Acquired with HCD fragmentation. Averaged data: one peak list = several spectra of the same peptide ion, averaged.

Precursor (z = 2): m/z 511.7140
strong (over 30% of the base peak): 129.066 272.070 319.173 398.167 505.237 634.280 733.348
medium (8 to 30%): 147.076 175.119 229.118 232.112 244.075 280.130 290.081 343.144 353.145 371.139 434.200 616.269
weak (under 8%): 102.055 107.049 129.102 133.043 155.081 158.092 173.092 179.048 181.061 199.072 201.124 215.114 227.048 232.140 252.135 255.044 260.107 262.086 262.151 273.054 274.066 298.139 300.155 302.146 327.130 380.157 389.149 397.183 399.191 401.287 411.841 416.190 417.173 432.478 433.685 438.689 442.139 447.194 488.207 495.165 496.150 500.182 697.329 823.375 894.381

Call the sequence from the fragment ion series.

Given a precursor m/z of 511.7140 and a charge of 2+, the neutral mass equals 1021.413 Da.

y series read C-terminus first; origin at water plus a proton (19.018):
y1 175.119: +156.101 = R
y2 232.140: +57.021 = G
y3 319.173: +87.033 = S
y4 434.200: +115.027 = D
y5 505.237: +71.037 = A
y6 634.280: +129.043 = E
y7 733.348: +99.068 = V
MH+ - last y ion: 289.07 = possibly C + W

The b ladder begins at 1.007 (a proton) and is read from the N-terminus:
b2 290.081: +289.074 = possibly C + W
b3 389.149: +99.068 = V

Together the steps give [289.074 Da]VEADSGR, with each open stretch written as its mass.

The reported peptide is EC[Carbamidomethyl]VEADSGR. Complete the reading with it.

289.074 Da is EC[Carbamidomethyl], whose residues add up to 289.073.
Peptide mass: 1021.413 Da (calculated).

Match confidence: 99%
Interpreted peaks:
* 102.055 = a1
* 133.043 = immonium C(cam)
* 158.092 = y1-NH3
* 175.119 = y1
* 201.124 = internal VE-CO
* 215.114 = y2-NH3
* 229.118 = internal VE
* 232.112 = internal C[Carbamidomethyl]V-CO
* 232.140 = y2
* 260.107 = internal C[Carbamidomethyl]V
* 262.086 = a2
* 272.070 = b2-H2O
* 290.081 = b2
* 300.155 = internal VEA
* 302.146 = y3-NH3
* 319.173 = y3
* 371.139 = b3-H2O
* 389.149 = b3
* 416.190 = y4-H2O
* 417.173 = y4-NH3
* 434.200 = y4
* 447.194 = y8++
* 488.207 = y5-NH3
* 500.182 = b4-H2O
* 505.237 = y5
* 616.269 = y6-H2O
* 634.280 = y6
* 733.348 = y7